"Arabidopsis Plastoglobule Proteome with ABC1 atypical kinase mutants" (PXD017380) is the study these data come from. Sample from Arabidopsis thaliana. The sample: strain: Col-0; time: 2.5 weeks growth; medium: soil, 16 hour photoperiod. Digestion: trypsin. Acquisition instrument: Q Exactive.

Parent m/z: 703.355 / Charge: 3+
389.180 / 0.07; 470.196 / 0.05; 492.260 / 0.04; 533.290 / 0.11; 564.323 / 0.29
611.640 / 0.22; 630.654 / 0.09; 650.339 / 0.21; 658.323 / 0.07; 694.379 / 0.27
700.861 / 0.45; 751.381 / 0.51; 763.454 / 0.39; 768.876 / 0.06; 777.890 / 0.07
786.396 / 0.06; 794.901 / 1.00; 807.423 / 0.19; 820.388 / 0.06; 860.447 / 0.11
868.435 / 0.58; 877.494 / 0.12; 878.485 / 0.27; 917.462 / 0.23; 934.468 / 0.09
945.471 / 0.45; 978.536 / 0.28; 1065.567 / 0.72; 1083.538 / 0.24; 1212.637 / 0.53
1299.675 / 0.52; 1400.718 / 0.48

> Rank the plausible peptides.
FAGPFSTTSFSTNAKFEIR
Confidence: 0.99

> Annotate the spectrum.
y14++ at 794.901, y9+ at 1065.567, y15++ at 868.435, y10+ at 1212.637, y11+ at 1299.675, y13++ at 751.381, y12+ at 1400.718, y17++ at 945.471, y12++ at 700.861, y6+ at 763.454, y4+ at 564.323, y8+ at 978.536, y16+++ at 611.640, y11++ at 650.339, y7+ at 877.494, y9++ at 533.290, y17+++ at 630.654, int(GPFS) at 389.180, y14-NH3++ at 786.396